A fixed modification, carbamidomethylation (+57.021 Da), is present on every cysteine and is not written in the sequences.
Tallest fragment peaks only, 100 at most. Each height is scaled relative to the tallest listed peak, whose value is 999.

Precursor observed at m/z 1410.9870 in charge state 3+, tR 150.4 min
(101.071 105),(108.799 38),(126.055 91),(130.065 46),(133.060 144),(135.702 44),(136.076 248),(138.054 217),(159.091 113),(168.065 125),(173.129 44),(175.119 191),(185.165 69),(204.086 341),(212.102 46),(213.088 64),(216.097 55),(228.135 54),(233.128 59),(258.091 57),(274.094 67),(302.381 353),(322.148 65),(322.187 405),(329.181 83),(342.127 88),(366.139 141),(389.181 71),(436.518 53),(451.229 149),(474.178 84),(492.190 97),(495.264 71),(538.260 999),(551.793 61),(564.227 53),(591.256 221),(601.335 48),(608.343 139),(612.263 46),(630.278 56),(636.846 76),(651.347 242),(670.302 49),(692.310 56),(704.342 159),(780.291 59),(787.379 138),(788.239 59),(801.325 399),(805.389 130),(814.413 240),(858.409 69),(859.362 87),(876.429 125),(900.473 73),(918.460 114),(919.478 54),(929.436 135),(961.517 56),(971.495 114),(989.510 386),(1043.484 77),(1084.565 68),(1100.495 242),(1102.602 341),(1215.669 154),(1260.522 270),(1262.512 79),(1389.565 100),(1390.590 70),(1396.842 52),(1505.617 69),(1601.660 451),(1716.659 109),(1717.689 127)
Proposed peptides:
1) LPCSFVTLALLGSYTVQSELGDYDPDECGNDYISEFR (prob. 0.90)
Molecular formula: C186H276N44O65S2
Calculated mass: 4229.9086 Da
Precursor mass error: +7.2 ppm
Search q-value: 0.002
Fragment matches: 175.119 [y1]; 322.187 [y2]; 451.229 [y3]; 538.260 [y4]; 651.347 [y5]; 814.413 [y6]; 929.436 [y7]; 1043.484 [y8]; 1100.495 [y9]; 1260.522 [y10]; 1389.565 [y11]; 1601.660 [y13]; 801.325 [y13^2]; 1716.659 [y14]; 704.342 [b6]; 805.389 [b7]; 918.460 [b8]; 989.510 [b9]; 1102.602 [b10]; 1215.669 [b11]; 787.379 [b7-18]; 900.473 [b8-18]; 971.495 [b9-18]; 1084.565 [b10-18]; 961.517 [a9]; 213.088 [DP internal]; 216.097 [QS internal]; 228.135 [VQ internal]; 258.091 [PC internal]; 329.181 [TVQ internal]; 342.127 [PDE internal]; 492.190 [PCSF internal]; 591.256 [PCSFV internal]; 692.310 [PCSFVT internal]; 101.071 [imm(Q)]; 136.076 [imm(Y)]; 919.478 [b8+i]; 1390.590 [y11+i]; 1717.689 [y14+i]

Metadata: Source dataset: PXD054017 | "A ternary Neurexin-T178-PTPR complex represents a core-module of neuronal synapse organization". The study covers Mus musculus and Rattus norvegicus. Experimental condition: material: brain membrane fraction; treatment: none (input membranes); method: Q Exactive HF-X, HCD top25. The proteins underwent trypsin digestion. Ions fragmented via HCD.